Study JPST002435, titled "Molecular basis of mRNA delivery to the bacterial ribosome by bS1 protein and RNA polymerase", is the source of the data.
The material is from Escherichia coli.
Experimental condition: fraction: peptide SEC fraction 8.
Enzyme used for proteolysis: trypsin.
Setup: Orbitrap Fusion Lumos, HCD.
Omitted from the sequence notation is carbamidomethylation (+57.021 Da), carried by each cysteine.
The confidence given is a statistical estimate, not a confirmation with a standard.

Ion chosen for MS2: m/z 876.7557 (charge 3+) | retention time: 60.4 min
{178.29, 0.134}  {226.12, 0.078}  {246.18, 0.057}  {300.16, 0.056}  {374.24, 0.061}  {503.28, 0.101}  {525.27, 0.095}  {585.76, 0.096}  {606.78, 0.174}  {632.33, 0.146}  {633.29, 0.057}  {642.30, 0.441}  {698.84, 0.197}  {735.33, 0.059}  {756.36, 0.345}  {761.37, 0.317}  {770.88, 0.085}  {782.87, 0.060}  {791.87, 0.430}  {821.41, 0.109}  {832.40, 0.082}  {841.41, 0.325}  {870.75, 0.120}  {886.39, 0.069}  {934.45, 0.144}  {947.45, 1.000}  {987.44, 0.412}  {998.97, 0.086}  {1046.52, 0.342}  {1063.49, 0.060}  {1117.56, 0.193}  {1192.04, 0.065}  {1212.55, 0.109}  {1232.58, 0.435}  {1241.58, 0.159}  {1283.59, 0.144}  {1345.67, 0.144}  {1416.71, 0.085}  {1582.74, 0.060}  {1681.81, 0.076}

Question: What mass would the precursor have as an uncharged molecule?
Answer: That works out to 2627.245 Da: (m/z − 1.00728) × 3.

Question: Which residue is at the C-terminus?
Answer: K, that is, lysine.

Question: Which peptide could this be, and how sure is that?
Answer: IADEARDDTPQALDAVWEEEQVK (0.99)

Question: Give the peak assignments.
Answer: 226.12 = internal PQ; 246.18 = y2; 300.16 = b3; 374.24 = y3; 503.28 = y4; 525.27 = internal PQALD; 606.78 = b11++; 632.33 = y5; 633.29 = b12-H2O++; 642.30 = b12++; 698.84 = b13++; 756.36 = b14++; 761.37 = y6; 782.87 = b15-H2O++; 791.87 = b15++; 821.41 = y14++; 832.40 = b16-H2O++; 841.41 = b16++; 870.75 = precursor-H2O+++; 886.39 = b8; 934.45 = b17++; 947.45 = y7; 987.44 = b9; 998.97 = b18++; 1046.52 = y8; 1063.49 = b19++; 1117.56 = y9; 1192.04 = b21++; 1212.55 = b11; 1232.58 = y10; 1241.58 = b22++; 1283.59 = b12; 1345.67 = y11; 1416.71 = y12; 1582.74 = b15; 1681.81 = b16

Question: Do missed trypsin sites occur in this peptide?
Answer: 1: after R6.

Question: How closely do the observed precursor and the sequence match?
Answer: theoretical_mz=876.7523; error=+3.9 ppm.

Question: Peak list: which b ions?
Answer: b3, b8, b9, b11, b12, b13, b14, b15, b16, b17, b18, b19, b21 and b22.

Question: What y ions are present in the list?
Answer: y2, y3, y4, y5, y6, y7, y8, y9, y10, y11, y12 and y14.